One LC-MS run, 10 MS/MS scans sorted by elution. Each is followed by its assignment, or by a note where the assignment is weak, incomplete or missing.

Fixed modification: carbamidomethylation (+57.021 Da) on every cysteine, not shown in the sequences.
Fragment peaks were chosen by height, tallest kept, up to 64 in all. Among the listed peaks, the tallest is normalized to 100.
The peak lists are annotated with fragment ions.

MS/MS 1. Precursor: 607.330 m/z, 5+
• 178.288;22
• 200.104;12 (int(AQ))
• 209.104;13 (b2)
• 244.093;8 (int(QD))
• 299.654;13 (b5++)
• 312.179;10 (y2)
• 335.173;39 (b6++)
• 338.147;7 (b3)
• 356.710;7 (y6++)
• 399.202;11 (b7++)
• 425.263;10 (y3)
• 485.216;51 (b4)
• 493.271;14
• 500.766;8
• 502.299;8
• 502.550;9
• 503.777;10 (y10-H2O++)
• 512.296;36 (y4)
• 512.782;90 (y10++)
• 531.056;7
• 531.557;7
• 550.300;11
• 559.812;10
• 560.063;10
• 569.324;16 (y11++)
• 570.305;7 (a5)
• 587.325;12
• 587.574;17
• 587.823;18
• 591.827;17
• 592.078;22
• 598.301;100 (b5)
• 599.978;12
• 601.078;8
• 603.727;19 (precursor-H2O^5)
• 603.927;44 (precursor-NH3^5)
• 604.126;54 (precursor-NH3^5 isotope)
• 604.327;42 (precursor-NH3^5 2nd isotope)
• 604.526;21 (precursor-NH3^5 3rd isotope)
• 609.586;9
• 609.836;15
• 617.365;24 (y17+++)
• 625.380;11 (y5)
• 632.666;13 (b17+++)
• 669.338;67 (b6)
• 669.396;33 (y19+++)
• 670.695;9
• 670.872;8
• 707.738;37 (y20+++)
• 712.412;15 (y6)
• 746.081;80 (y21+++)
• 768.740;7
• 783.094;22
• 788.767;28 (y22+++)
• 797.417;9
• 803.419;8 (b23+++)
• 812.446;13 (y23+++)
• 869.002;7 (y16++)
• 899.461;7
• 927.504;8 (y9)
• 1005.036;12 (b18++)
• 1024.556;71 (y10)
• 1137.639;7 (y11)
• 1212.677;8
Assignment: HAEFLAQDDGVIHLLHVLPGSASLSLHR (firm)
Modified residues: none | Theoretical neutral mass: 3031.5992 Da | Intensity explained: 78% | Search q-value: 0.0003 | Source protein: Universal stress protein G (uspG, Q8XBT3) | Residues: 23-50

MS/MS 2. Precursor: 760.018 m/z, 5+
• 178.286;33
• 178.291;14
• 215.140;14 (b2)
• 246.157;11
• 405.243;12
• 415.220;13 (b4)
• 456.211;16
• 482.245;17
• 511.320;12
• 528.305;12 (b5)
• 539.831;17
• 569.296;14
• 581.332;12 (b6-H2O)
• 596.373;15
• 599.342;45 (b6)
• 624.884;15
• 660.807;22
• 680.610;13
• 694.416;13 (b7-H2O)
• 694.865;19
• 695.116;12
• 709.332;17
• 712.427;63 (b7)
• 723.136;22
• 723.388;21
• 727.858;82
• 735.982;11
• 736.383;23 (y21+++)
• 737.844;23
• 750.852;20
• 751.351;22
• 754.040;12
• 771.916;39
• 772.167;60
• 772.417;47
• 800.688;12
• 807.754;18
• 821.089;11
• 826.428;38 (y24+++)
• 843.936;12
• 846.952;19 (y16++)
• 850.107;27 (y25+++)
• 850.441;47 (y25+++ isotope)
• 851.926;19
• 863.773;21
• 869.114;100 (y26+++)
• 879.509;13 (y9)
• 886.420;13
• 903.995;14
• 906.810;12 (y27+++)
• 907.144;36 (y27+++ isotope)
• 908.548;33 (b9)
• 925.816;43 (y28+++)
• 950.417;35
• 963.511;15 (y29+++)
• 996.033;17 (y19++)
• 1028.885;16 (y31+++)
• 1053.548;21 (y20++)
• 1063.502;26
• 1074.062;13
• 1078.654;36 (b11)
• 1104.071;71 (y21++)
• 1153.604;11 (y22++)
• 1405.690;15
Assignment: ITEALAIPVIGIGAGNVTDGQILVMHDAFGITGGHIPK (good)
Modified residues: none | Theoretical neutral mass: 3795.0393 Da | Intensity explained: 48% | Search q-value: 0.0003 | Source protein: 3-methyl-2-oxobutanoate hydroxymethyltransferase (panB, Q8X929) | Residues: 191-228

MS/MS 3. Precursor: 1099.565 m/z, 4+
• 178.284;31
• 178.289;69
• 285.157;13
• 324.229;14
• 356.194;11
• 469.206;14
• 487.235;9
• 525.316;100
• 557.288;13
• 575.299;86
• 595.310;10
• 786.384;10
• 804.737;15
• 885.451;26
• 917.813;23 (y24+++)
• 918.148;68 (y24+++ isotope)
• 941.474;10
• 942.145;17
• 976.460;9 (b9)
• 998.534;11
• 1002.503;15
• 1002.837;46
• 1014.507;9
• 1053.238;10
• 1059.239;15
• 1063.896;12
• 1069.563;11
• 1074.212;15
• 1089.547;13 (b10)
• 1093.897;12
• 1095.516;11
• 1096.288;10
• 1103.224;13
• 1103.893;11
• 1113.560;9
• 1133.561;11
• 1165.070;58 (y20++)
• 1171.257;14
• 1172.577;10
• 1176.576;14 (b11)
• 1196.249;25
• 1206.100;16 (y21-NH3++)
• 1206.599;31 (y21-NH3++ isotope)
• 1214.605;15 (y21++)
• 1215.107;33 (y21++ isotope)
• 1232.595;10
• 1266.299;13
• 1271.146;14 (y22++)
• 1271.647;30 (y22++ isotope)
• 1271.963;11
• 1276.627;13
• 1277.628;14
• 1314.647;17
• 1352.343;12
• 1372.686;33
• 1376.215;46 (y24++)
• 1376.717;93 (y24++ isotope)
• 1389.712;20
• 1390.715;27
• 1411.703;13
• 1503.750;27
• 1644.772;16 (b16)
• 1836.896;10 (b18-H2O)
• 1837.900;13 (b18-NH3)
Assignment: ALMMSTNNILSPANGEPIIVPSQDVVLGLYYMTRDCVNAK (tentative)

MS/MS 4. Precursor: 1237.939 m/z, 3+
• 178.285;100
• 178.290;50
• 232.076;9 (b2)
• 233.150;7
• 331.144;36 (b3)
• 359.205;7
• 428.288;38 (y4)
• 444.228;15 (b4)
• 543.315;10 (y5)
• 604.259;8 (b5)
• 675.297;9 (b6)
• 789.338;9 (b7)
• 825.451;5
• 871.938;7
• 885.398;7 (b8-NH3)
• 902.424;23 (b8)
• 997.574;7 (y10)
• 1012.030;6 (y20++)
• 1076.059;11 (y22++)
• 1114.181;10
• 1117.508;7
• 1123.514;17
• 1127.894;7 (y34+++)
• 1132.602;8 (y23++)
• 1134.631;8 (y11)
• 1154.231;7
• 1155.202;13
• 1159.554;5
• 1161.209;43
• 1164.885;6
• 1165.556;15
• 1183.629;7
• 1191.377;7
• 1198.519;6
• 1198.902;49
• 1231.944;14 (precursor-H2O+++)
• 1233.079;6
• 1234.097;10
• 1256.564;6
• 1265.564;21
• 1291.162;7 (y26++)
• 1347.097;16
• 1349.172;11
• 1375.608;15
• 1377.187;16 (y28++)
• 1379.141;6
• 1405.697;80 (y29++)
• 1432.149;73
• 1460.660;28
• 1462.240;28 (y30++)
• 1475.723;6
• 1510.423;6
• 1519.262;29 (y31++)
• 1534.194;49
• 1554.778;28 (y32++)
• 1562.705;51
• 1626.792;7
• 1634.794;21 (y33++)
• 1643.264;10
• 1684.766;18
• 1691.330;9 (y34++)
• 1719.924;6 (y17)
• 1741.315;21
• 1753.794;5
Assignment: CAVLCANLGGDTDTIGAMATAICGALHGVNAIDPALK (good)
Modified residues: only the fixed ones | Theoretical neutral mass: 3710.7889 Da | Intensity explained: 38% | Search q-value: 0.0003 | Source protein: Uncharacterized protein YegU (yegU, P76418) | Residues: 270-306

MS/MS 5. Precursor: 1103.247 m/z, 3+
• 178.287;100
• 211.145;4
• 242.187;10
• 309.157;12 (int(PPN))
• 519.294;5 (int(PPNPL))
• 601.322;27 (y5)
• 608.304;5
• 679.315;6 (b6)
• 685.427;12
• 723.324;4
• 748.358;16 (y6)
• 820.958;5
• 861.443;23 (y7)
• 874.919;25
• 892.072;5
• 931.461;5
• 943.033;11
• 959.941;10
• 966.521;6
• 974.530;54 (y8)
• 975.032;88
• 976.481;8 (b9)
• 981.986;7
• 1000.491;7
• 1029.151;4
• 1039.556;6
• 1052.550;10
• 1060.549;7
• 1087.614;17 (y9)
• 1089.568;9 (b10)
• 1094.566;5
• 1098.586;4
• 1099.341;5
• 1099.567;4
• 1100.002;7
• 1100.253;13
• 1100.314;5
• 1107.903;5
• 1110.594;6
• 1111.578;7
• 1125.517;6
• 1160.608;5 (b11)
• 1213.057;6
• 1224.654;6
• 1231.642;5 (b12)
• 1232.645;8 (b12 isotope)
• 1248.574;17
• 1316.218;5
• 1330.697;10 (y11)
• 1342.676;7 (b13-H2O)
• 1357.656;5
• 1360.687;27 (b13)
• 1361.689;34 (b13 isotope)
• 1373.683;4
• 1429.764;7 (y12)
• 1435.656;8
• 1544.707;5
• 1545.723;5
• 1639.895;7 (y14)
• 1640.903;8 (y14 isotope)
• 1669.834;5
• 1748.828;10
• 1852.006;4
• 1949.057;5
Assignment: FIGMTEPSIIAAEPPNPLVNELIIM(ox)PDIEK (good)
Modified residues: oxidation on M25 | Theoretical neutral mass: 3306.7131 Da | Intensity explained: 38% | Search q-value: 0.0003 | Source protein: Pyrimidine/purine nucleotide 5'-monophosphate nucleosidase (ppnN, P0ADS0) | Residues: 211-240

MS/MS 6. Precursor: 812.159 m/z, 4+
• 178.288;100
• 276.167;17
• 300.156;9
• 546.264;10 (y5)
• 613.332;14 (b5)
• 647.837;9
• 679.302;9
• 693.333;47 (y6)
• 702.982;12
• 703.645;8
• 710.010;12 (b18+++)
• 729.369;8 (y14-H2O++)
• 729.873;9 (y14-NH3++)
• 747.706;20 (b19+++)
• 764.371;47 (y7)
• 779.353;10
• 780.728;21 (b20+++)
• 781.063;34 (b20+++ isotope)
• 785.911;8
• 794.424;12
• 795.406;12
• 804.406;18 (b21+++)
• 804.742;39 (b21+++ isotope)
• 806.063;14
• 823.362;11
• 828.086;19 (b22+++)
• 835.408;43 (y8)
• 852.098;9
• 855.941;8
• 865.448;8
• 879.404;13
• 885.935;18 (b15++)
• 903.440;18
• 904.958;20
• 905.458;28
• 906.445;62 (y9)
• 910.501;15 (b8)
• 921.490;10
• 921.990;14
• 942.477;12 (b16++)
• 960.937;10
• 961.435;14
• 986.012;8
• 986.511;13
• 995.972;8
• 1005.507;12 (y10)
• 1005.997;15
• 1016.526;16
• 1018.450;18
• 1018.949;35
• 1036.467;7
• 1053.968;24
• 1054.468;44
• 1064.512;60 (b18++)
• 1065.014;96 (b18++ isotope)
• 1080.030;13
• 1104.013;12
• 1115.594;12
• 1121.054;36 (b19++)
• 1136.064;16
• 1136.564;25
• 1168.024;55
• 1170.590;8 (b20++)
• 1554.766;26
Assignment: RVEIDPSLLEDDKEMLEDLVAAAFNDAAR (good)
Modified residues: none | Theoretical neutral mass: 3244.5922 Da | Intensity explained: 47% | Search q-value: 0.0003 | Source protein: Nucleoid-associated protein YbaB (ybaB, P0A8B7) | Residues: 54-82

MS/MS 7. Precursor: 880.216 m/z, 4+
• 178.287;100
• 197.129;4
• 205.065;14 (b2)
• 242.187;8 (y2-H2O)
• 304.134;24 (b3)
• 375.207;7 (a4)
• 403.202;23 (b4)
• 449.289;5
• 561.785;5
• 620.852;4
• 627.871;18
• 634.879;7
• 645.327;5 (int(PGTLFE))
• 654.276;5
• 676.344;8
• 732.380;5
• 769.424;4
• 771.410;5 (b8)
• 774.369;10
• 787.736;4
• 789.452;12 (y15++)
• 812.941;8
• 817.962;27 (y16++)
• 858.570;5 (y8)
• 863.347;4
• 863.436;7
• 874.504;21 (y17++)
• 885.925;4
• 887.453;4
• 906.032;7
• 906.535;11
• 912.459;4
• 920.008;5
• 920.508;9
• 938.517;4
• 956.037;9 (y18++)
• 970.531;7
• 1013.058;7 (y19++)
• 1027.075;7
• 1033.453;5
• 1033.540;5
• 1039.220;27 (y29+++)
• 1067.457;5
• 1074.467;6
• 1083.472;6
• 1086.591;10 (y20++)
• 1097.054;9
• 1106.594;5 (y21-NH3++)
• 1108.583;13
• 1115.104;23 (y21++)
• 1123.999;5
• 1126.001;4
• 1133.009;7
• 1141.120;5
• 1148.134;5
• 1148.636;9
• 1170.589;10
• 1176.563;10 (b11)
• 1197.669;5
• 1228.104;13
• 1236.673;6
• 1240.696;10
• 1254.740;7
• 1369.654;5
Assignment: GM(ox)VVPGTLFEELGFNYIGPVDGHDVLGLITTLK (good)
Modified residues: oxidation on M2 | Theoretical neutral mass: 3516.8214 Da | Intensity explained: 38% | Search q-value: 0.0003 | Source protein: 1-deoxy-D-xylulose-5-phosphate synthase (dxs, Q8XE76) | Residues: 235-267

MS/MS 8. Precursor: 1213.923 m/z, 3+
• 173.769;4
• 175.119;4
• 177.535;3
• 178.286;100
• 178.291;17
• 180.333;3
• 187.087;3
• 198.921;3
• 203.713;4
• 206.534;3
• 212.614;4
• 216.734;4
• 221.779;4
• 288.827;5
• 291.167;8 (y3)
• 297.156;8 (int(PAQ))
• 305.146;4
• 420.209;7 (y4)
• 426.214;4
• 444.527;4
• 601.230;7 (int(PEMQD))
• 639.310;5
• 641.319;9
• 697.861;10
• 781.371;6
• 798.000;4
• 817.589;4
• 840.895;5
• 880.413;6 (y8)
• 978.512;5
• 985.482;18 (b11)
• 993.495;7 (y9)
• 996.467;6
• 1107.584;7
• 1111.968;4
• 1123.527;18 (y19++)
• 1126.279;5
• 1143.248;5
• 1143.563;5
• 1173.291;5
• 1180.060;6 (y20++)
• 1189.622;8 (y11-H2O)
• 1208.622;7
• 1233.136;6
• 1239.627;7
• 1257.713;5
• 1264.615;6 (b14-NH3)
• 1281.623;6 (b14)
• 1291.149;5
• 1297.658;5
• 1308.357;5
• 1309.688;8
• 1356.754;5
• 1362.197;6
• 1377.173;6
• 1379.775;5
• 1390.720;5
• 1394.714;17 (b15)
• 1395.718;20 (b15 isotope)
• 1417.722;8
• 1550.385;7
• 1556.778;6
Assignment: TPGAIM(ox)LGGGNPAQIPEMQDYFQTLLTDMLESGK (tentative)

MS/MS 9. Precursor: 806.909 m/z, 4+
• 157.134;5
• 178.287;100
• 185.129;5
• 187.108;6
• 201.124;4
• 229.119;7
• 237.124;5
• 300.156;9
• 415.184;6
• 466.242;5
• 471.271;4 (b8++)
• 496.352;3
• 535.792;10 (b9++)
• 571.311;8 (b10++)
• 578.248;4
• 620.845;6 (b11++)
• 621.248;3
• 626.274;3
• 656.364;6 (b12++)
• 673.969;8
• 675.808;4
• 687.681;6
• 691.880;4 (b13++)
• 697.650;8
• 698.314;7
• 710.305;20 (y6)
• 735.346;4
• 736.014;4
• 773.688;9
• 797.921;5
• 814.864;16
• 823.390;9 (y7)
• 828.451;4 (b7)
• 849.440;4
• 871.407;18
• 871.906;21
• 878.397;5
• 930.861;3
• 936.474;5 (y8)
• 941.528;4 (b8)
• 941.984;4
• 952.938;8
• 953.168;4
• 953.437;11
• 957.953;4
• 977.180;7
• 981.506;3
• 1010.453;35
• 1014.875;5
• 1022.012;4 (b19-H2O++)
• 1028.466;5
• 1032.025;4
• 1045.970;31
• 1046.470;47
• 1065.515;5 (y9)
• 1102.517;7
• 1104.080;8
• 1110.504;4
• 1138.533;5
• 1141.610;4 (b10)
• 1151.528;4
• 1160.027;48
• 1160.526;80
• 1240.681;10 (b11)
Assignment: (ac)-SITKDQIIEAVAAMSVM(ox)DVVELISAM(ox)EEK (tentative) / (ac)-SITKDQIIEAVAAM(ox)SVMDVVELISAM(ox)EEK (tentative)
Source protein: Large ribosomal subunit protein bL12 (rplL, P0A7K4) | Residues: 2-30

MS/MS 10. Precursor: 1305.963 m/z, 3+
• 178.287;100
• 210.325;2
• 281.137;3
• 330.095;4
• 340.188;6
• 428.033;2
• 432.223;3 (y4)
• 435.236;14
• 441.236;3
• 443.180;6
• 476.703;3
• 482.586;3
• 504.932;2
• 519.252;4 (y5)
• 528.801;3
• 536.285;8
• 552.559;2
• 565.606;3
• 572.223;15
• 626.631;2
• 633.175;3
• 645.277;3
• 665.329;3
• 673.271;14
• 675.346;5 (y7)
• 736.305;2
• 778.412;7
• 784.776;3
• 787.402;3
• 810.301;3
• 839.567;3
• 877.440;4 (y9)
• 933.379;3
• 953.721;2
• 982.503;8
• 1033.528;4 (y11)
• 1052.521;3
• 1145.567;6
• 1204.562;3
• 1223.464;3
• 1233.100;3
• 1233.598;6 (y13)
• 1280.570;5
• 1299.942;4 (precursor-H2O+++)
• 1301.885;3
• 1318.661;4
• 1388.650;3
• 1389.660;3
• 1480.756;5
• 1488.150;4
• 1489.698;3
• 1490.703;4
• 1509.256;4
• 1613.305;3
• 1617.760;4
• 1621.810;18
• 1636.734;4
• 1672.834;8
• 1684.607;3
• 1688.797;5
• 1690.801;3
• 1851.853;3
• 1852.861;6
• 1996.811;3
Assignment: (pyro)-QLDLPM(ox)MVENNTSAYGTGFTVTIEAAEGVTTGVSAADR (speculative) / (pyro)-QLDLPMM(ox)VENNTSAYGTGFTVTIEAAEGVTTGVSAADR (speculative)

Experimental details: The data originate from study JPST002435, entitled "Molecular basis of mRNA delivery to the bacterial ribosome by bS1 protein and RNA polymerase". The origin of the sample is Escherichia coli. Experimental condition: fraction: peptide SEC fraction 5. Digested with trypsin. Peptides were fragmented with HCD and the spectra were recorded on Orbitrap Fusion Lumos.